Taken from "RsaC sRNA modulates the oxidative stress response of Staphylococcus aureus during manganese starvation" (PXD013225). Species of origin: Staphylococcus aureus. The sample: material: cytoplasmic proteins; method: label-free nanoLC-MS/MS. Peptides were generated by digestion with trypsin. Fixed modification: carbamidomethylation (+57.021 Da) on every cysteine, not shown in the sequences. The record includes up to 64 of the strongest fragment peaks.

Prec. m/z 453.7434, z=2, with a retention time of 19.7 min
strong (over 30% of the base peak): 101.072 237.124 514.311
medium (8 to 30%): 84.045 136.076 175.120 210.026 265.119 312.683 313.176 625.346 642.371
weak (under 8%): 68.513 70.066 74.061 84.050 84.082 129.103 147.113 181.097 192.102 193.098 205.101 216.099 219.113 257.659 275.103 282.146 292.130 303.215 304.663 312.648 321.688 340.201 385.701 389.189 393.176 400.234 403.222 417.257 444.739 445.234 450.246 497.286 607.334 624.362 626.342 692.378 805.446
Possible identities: {"TYQPNKR": 0.99}
Modified residues: none | Calculated monoisotopic mass: 905.4719 Da | Precursor mass error: +0.4 ppm | Explained intensity: 83% | Backbone bonds with an ion: 6 of 6 | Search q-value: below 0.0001 | Source protein: Large ribosomal subunit protein bL34 (rpmH, P66252)
Marked peaks: 237.124 -> a2, 514.311 -> y4, 101.072 -> imm Q, 642.371 -> y5, 313.176 -> y5-NH3^2+, 265.119 -> b2, 84.045 -> imm Q-NH3, 175.120 -> y1, 136.076 -> imm Y, 625.346 -> y5-NH3, 292.130 -> internal YQ, 74.061 -> a1, 403.222 -> y6^2+, 497.286 -> y4-NH3, 393.176 -> b3, 303.215 -> y2, 417.257 -> y3, 321.688 -> y5^2+, 445.234 -> precursor-NH3^2+, 340.201 -> internal PNK, 257.659 -> y4^2+, 70.066 -> imm P, 444.739 -> precursor-H2O^2+, 400.234 -> y3-NH3, 84.082 -> imm K-NH3